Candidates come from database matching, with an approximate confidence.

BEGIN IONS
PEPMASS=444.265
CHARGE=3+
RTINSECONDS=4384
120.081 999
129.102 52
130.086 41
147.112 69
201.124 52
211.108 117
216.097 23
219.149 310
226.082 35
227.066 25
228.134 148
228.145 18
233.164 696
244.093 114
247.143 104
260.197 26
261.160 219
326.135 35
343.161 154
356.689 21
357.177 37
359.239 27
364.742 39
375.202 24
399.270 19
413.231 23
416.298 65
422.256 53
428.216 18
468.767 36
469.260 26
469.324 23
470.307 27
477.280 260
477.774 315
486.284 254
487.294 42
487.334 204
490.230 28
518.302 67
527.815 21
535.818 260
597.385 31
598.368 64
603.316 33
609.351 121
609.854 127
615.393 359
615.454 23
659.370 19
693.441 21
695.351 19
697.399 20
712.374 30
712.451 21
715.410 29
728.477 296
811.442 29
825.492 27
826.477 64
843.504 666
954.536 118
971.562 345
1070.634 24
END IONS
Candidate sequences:
1. LFVQDLQARIK (99%)
PTMs: none
Matched intensity: 90%
Cleavages seen: 10 of 10
Protein: Kinesin-like protein (LOC113504608, A0A7E5WR31)
Residues: 805-815
Precursor neutral mass: 1329.773 Da
Fragment annotation: F immonium (120.081) | y1-H2O (129.102) | y1-NH3 (130.086) | y1 (147.112) | int(QD-CO) (216.097) | int(FV-CO) (219.149) | int(VQ) (228.134) | int(AR) (228.145) | a2 (233.164) | int(QD) (244.093) | int(FV) (247.143) | y2 (260.197) | b2 (261.160) | int(VQD) (343.161) | int(QDL) (357.177) | y6++ (364.742) | int(FVQ) (375.202) | y3-NH3 (399.270) | y3 (416.298) | y7++ (422.256) | int(DLQA) (428.216) | y4-H2O (469.324) | y4-NH3 (470.307) | y8-H2O++ (477.280) | y8-NH3++ (477.774) | y8++ (486.284) | y4 (487.334) | int(FVQD) (490.230) | y9++ (535.818) | y5-NH3 (598.368) | b5 (603.316) | y10++ (609.351) | y10++ isotope (609.854) | y5 (615.393) | y6 (728.477) | y7-H2O (825.492) | y7-NH3 (826.477) | y7 (843.504) | y8-NH3 (954.536) | y8 (971.562) | y9 (1070.634)

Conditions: Sample: Trichoplusia ni. Recorded for this sample: strain: High Five cells; material: purified recombinant human UBR4/KCMF1/CALM1 complex with copurified insect proteins; extract: HisTrap affinity and size-exclusion purification. Protease used: trypsin. Note that the data were acquired on Orbitrap Exploris 480 with HCD fragmentation.